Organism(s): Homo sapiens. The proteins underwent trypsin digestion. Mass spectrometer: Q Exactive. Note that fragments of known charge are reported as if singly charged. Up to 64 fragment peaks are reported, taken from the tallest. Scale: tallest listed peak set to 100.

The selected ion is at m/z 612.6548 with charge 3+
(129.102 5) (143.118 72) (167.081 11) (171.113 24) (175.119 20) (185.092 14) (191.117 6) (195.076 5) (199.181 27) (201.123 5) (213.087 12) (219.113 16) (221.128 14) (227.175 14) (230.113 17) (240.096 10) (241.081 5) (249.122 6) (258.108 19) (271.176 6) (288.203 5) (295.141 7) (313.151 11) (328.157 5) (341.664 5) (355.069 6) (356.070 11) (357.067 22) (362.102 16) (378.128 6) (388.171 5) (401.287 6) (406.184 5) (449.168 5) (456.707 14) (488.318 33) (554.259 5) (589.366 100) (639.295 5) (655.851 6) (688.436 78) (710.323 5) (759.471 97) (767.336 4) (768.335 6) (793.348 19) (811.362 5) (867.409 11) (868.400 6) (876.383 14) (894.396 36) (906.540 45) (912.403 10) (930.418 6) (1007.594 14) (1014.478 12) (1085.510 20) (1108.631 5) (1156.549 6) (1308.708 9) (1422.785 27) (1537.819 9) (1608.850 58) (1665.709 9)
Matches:
  QEPSQGTTTFAVTSILR, probability 0.99
Mods: none; Bonds covered: 11 of 16; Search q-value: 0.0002; Protein match: Immunoglobulin heavy constant alpha 1 (IGHA1, P01876); Observed mass: 1834.943 Da; Order not shown by the fragments: Q1-E2, P3-T7
Peak annotations:
y1: 175.12
y2: 288.20
y3: 401.29
y4: 488.32
y5: 589.37
y6: 688.44
y7: 759.47
y8: 906.54
y9: 1007.59
y10: 1108.63
b2: 258.11
b9: 930.42
y2-NH3: 271.18
b2-H2O: 240.10
b2-NH3: 241.08
b8-H2O: 811.36
b9-H2O: 912.40
a2: 230.11
internal AV-CO: 143.12
internal PS-H2O: 167.08
internal AV: 171.11
internal PS: 185.09
internal FA-CO: 191.12
internal IL-CO: 199.18
internal VT: 201.12
internal FA: 219.11
internal TF-CO: 221.13
internal IL: 227.18
internal TF: 249.12
internal PSQ-H2O: 295.14
internal PSQ: 313.15